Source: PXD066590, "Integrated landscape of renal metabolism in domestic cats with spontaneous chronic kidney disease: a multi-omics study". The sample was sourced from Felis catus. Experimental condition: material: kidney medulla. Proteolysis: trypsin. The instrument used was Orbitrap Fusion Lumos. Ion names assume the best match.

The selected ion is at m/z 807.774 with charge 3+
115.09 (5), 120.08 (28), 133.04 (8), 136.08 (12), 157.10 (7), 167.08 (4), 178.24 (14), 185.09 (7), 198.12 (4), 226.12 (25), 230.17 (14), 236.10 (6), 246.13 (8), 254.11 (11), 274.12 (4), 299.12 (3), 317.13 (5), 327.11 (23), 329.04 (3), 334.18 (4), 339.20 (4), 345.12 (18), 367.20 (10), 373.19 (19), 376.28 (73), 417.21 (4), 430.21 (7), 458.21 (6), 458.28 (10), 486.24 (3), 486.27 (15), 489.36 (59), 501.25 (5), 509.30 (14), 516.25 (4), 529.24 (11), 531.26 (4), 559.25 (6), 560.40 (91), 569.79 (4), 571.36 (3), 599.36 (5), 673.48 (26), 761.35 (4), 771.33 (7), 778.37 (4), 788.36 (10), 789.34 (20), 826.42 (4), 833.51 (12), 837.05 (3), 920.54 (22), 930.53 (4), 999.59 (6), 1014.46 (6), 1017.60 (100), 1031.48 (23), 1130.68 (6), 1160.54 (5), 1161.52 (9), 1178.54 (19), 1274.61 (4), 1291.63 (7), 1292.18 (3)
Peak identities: 120.08 F immonium, 133.04 C(cam) immonium, 136.08 Y immonium, 157.10 int PS-CO, 167.08 int PS-H2O, 185.09 int PS, 198.12 int PQ-CO, 226.12 int PQ, 230.17 tag ion, 246.13 int C[+57.0215]I-CO, 274.12 int C[+57.0215]I, 327.11 int PSC[+57.0215]-H2O, 334.18 b3+, 345.12 int PSC[+57.0215], 373.19 int PQF, 376.28 y1+, 458.21 int IPSC[+57.0215], 486.27 int PQFI, 489.36 y2+, 509.30 y7++, 529.24 int PSC[+57.0215]IA, 559.25 b6-NH3+, 560.40 y3+, 599.36 int PQFII, 673.48 y4+, 788.36 b8-H2O+, 789.34 b8-NH3+, 833.51 y5+, 920.54 y6+, 999.59 y7-H2O+, 1014.46 b10-NH3+, 1017.60 y7+, 1031.48 b10+, 1130.68 y8+, 1160.54 b11-H2O+, 1161.52 b11-NH3+, 1178.54 b11+, 1274.61 b12-NH3+, 1291.63 b12+
Peptide call: LGYAGNTEPQFIIPSC[+57.0215]IAIK[+229.1629], 99%
PTMs: carbamidomethylation on C16 and a TMT 6/10/11-plex tag on K20
Formula: C108[13C]4H178N25[15N]O31S
Theoretical neutral mass: 2420.2977 Da
Share of listed intensity explained: 84%
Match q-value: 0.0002
Taxon: Felis catus
Measured neutral mass: 2420.300 Da